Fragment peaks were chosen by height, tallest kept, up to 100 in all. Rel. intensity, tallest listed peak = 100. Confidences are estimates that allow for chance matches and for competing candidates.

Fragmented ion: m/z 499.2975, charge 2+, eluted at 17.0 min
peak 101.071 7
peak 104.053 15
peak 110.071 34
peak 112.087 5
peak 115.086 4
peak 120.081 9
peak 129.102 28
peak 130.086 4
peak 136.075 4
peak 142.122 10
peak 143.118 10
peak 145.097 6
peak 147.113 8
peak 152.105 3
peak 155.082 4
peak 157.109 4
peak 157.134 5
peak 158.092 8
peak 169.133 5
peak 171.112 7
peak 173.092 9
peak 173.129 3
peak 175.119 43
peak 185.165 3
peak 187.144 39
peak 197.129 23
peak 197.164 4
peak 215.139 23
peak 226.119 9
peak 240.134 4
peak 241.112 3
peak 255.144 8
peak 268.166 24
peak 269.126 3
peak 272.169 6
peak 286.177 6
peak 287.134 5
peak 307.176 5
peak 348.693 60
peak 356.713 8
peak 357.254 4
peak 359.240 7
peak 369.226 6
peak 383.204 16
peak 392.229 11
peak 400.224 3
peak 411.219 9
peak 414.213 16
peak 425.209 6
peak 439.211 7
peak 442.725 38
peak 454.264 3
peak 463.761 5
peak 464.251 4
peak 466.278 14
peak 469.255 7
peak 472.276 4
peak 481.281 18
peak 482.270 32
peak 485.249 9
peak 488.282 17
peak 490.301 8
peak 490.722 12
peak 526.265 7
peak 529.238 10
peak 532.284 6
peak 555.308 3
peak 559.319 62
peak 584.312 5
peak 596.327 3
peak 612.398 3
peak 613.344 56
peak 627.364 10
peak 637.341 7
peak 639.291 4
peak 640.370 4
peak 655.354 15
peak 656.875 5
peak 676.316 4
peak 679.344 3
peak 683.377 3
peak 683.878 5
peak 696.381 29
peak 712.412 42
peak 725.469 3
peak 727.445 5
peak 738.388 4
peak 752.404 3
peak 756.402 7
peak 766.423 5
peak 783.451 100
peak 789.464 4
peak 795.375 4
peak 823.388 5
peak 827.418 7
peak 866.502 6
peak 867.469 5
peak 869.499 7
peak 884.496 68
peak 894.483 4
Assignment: ITAVFYRK (99%)
Mods: none
Calculated monoisotopic mass: 996.5757 Da
Source protein: PDZ/DHR/GLGF domain protein (Amuc_1844, B2UN50)
Location: 128-135
Protein's organism: Akkermansia muciniphila
Ion assignments:
m/z 112.087: imm(R-NH3)
m/z 120.081: imm(F)
m/z 129.102: y1-H2O
m/z 130.086: y1-NH3
m/z 136.075: imm(Y)
m/z 147.113: y1
m/z 187.144: a2
m/z 197.129: b2-H2O
m/z 215.139: b2
m/z 268.166: b3-H2O
m/z 286.177: b3
m/z 307.176: y4++
m/z 356.713: y5++
m/z 392.229: y6++
m/z 466.278: y3
m/z 613.344: y4
m/z 712.412: y5
m/z 766.423: y6-NH3
m/z 783.451: y6
m/z 867.469: y7-NH3
m/z 884.496: y7

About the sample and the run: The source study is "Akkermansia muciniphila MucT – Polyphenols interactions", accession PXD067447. The analysed material came from Akkermansia muciniphila ATCC BAA-835. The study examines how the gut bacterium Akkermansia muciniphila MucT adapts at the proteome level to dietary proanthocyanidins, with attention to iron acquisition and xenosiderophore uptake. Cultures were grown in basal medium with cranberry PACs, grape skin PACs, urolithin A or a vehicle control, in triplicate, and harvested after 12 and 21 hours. Sample conditions: strain: MucT (ATCC BAA-835); material: cells; medium: basal medium; treatment: vehicle control; time: 12 h. Digestion protease: trypsin. The instrument was Orbitrap Exploris 480, and the fragmentation method was HCD.